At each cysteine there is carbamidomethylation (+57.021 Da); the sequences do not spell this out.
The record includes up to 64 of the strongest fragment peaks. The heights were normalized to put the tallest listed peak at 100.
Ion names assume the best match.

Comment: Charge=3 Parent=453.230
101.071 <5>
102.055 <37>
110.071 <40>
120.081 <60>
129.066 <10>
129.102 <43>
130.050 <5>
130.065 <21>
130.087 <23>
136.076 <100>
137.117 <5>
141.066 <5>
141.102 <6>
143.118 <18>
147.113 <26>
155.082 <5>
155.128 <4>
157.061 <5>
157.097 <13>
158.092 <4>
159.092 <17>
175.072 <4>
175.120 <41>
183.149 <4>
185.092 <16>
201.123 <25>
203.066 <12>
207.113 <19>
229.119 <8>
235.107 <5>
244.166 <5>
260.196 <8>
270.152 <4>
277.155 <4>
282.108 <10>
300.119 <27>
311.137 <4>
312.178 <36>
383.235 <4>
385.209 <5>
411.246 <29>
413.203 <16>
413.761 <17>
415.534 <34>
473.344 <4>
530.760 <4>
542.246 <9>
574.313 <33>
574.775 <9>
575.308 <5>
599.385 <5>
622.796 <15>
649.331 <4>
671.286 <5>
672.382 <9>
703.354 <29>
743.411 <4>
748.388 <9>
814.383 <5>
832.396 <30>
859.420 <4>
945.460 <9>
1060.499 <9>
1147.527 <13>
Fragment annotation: y(1) 175.120, y(2) 312.178, y(3) 411.246, y(4) 574.313, y(5) 703.354, y(6) 832.396, y(8) 1060.499, y(8)++ 530.760, y(9) 1147.527, y(10)++ 622.796, y(10)+++ 415.534, b(4) 413.203, y(1)-NH3 158.092, y(6)-H2O 814.383, a(2) 183.149, a(4) 385.209, int PS-CO 157.097, int SD-CO 175.072, int PS 185.092, int DI-CO 201.123, int SD 203.066, int DI 229.119, int PSD-H2O 282.108, int PSD 300.119, int PSDIE 542.246, int PSDIEE 671.286, imm E 102.055, imm H 110.071, imm Y 136.076
Ranked matches:
- LPSDIEEYVHR - 99%
PTMs: none
Molecular formula: C60H92N16O20

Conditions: Species sampled: Homo sapiens. Fragment ions were generated by HCD.